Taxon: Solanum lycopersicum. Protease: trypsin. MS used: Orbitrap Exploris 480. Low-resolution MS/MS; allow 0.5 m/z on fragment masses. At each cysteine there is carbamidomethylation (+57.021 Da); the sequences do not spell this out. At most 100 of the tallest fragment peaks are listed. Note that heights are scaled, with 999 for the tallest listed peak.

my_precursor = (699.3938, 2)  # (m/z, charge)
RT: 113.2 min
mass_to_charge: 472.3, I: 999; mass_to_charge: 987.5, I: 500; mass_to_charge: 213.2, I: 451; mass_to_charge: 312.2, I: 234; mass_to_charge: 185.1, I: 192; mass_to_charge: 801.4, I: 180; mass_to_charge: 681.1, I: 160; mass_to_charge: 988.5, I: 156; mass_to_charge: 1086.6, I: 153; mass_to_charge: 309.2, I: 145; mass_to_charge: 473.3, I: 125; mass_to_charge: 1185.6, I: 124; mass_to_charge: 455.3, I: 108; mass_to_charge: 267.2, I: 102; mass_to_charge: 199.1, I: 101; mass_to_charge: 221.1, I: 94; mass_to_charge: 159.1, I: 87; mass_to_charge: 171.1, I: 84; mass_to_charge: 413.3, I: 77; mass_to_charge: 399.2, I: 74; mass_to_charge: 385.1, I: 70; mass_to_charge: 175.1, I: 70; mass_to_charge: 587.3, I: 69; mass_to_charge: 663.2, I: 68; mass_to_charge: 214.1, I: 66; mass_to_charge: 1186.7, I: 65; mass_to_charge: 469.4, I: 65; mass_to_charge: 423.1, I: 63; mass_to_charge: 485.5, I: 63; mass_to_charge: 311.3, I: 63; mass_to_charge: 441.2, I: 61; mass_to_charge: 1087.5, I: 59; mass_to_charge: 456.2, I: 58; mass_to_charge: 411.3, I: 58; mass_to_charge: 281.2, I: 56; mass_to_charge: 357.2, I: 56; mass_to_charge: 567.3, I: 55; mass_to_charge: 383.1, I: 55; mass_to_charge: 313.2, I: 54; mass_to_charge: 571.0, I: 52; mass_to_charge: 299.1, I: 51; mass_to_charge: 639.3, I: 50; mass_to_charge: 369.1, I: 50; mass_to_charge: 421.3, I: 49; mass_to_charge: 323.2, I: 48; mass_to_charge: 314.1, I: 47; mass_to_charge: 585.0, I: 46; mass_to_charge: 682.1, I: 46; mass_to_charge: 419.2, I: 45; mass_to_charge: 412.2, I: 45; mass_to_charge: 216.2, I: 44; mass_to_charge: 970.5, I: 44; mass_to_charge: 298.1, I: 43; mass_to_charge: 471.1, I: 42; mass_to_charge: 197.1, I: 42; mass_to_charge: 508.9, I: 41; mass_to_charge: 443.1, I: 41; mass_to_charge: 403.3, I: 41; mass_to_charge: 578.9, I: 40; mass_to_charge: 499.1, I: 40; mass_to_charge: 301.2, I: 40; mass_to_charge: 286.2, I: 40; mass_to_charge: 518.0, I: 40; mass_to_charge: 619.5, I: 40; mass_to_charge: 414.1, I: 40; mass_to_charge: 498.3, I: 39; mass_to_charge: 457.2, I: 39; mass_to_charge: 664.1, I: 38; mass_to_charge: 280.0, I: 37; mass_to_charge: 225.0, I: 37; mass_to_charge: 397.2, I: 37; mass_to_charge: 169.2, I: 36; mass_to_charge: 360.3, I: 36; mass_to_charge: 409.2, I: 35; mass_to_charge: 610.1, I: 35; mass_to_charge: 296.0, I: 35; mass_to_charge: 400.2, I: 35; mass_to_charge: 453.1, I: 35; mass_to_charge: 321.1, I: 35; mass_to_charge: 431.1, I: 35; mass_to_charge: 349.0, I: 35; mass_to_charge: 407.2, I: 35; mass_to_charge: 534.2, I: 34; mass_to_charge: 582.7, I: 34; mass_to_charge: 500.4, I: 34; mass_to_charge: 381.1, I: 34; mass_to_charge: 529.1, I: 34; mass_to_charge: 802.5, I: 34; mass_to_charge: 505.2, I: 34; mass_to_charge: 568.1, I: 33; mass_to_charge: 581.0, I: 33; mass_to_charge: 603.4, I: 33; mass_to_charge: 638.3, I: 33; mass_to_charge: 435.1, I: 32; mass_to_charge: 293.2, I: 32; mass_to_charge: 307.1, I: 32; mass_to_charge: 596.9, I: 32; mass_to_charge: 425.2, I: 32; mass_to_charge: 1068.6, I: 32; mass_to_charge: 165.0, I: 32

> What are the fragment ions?
m/z 159.1: immonium W
m/z 175.1: y1
m/z 185.1: a2
m/z 213.2: b2
m/z 312.2: b3
m/z 357.2: y3-H2O
m/z 411.3: b4
m/z 455.3: y4-NH3
m/z 472.3: y4
m/z 473.3: y4 M+1
m/z 587.3: y5
m/z 801.4: y7
m/z 802.5: y7 M+1
m/z 970.5: y8-NH3
m/z 987.5: y8
m/z 988.5: y8 M+1
m/z 1068.6: y9-H2O
m/z 1086.6: y9
m/z 1087.5: y9 M+1
m/z 1185.6: y10
m/z 1186.7: y10 M+1

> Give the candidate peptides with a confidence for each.
* LVVVWTLDPAER 0.99

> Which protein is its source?
Annexin (AN34, O81536), residues 76 to 87.